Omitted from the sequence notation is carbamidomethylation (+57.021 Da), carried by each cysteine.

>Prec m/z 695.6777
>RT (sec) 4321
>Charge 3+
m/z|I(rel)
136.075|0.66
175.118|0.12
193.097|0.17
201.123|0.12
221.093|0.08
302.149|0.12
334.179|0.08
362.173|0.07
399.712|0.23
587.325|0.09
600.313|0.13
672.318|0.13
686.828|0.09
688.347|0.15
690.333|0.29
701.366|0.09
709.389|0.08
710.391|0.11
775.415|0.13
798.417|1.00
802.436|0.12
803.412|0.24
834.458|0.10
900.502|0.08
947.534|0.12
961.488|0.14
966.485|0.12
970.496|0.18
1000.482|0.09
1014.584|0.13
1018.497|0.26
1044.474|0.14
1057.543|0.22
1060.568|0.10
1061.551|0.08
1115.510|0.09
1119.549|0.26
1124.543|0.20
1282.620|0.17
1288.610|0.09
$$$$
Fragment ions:
136.075	imm. Y
175.118	y1
193.097	int. GY-CO
201.123	int. SL
221.093	int. GY
302.149	b5(2+)
362.173	int. YPT
399.712	y6(2+)
600.313	y4
672.318	b6-H2O
690.333	b6
701.366	y5
775.415	a7
798.417	y6
803.412	b7
961.488	y7
966.485	b8
1000.482	y8-H2O
1018.497	y8
1119.549	y9
1124.543	b10
1282.620	y10
Peptide call: REGIM[Oxidation]SLYTGYPTYYVR
Chance of being right: 99%
Monoisotopic mass: 2084.0037 Da | Mass error: +3.6 ppm | Bond coverage: 10 of 16

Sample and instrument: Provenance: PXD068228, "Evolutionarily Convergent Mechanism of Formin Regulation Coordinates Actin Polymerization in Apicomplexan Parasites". The material is from Toxoplasma gondii ME49. Experimental condition: strain: ME49; extract: in-gel tryptic digest. Cleaved with trypsin. The data come from Orbitrap Eclipse.